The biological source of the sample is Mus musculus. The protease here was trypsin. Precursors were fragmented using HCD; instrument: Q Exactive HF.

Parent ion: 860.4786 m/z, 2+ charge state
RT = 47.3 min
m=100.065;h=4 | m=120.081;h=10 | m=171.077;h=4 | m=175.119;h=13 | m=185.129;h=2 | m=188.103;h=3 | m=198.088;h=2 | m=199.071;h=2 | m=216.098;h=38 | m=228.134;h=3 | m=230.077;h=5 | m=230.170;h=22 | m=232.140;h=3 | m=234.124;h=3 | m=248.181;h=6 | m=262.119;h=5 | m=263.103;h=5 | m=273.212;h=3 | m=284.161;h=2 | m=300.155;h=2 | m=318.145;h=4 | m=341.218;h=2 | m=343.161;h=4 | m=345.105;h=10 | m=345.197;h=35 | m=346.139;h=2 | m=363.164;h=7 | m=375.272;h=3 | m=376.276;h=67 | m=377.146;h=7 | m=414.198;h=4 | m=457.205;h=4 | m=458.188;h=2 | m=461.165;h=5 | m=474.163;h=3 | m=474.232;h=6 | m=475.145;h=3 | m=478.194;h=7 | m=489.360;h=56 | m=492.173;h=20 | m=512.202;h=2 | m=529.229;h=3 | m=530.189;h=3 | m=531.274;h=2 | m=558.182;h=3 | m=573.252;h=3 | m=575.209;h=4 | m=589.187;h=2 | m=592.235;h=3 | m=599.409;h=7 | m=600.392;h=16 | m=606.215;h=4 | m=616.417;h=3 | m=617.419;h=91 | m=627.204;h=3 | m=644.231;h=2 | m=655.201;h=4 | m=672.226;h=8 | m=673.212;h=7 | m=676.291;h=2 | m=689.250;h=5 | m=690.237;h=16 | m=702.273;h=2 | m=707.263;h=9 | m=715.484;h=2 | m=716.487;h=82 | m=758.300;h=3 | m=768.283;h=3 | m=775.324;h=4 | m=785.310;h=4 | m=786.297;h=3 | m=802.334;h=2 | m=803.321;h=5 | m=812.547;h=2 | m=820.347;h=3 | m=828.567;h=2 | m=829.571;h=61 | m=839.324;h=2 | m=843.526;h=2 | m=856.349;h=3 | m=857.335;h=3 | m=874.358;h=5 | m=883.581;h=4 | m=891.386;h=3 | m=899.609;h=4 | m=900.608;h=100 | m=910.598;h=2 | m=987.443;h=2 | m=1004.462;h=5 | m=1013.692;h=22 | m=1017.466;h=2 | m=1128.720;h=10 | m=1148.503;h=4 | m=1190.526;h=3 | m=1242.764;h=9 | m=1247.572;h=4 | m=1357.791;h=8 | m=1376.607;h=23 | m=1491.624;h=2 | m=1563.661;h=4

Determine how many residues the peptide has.
13 amino acid residues.

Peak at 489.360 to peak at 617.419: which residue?
Spacing 128.059 -> glutamine (Q), residue mass 128.059.

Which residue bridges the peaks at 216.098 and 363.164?
The spacing comes out at 147.066. That corresponds to phenylalanine (F), residue mass 147.068.

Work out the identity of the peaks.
{"376.276": "y1", "489.360": "y2", "617.419": "y3", "716.487": "y4", "829.571": "y5", "900.608": "y6", "1013.692": "y7", "1128.720": "y8", "1242.764": "y9", "1357.791": "y10", "216.098": "b2", "363.164": "b3", "478.194": "b4", "592.235": "b5", "707.263": "b6", "820.347": "b7", "891.386": "b8", "1004.462": "b9", "599.409": "y3-H2O", "600.392": "y3-NH3", "812.547": "y5-NH3", "883.581": "y6-NH3", "198.088": "b2-H2O", "199.071": "b2-NH3", "346.139": "b3-NH3", "461.165": "b4-NH3", "575.209": "b5-NH3", "689.250": "b6-H2O", "690.237": "b6-NH3", "802.334": "b7-H2O", "803.321": "b7-NH3", "874.358": "b8-NH3", "987.443": "b9-NH3", "188.103": "a2", "185.129": "internal IA", "228.134": "internal VQ", "230.077": "internal DN", "234.124": "internal NF-CO", "262.119": "internal NF", "263.103": "internal FD", "300.155": "internal DIA", "341.218": "internal LVQ", "343.161": "internal NDI", "345.105": "internal DND", "377.146": "internal NFD", "414.198": "internal NDIA", "458.188": "internal DNDI", "492.173": "internal FDND", "120.081": "immonium F", "230.170": "cleaved tag"}

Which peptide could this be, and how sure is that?
TNFDNDIALVQLK[TMT6plex]
Probability: 0.99

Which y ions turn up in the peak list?
y1, y2, y3, y4, y5, y6, y7, y8, y9 and y10.

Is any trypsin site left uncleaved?
Zero.

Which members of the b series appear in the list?
b2, b3, b4, b5, b6, b7, b8 and b9.